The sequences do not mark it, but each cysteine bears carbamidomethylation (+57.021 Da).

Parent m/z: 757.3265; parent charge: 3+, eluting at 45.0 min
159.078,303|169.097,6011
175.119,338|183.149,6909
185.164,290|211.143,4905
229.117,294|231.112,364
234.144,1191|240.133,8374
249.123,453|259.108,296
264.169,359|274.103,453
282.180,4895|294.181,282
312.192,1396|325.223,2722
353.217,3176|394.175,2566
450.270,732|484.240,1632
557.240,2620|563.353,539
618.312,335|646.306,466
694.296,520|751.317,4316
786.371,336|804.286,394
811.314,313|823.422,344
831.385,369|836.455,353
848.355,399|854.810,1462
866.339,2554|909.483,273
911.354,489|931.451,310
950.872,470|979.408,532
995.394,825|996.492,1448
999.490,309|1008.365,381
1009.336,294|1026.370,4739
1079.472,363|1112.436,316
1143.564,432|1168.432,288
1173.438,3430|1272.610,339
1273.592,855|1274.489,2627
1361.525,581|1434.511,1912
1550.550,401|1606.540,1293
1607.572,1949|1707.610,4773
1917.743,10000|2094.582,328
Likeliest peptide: LPAAPITGDCTFCDGHYCSK
Probability correct: 0.99
Formula: C96H144N26O32S3; Mass error: -1.1 ppm; Share of listed intensity explained: 84%; Bond coverage: 15 of 19; Source protein: AN1-type domain-containing protein (SMACR_06558, A0A8S8ZXK2); Order not shown by the fragments: L1-P2, T7-D9, S19-K20
Fragment assignments:
ion	m/z
y(16)+	1917.74
internal PAA	240.13
a(2)+	183.15
internal PA	169.10
b(2)+	211.14
b(3)+	282.18
y(14)+	1707.61
y(8)+	1026.37
y(6)+	751.32
y(9)+	1173.44
b(4)+	353.22
a(4)+	325.22
y(10)+	1274.49
y(4)+	557.24
y(3)+	394.18
y(7)+	866.34
y(11)+	1434.51
internal PITGD	484.24
internal PIT	312.19
y(2)+	234.14
b(5)+	450.27
b(6)+	563.35
y(5)+	694.30
y(16)-NH3++	950.87
internal TGD	274.10
internal TF	249.12
b(16)-H2O++	848.36
y(8)-H2O+	1008.37
internal TF-H2O	231.11
b(3)-H2O+	264.17
b(9)+	836.46
y(8)-NH3+	1009.34
internal PIT-H2O	294.18

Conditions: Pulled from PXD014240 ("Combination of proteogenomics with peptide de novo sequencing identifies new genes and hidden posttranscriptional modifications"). Sample organism: Sordaria macrospora. Experimental condition: strain: R19027 (wild type); genotype: wild type; genome: PRJNA391581; material: mycelium; time: 7 days; medium: BMM liquid medium; method: trypsin digestion, pH 8. Digest: trypsin.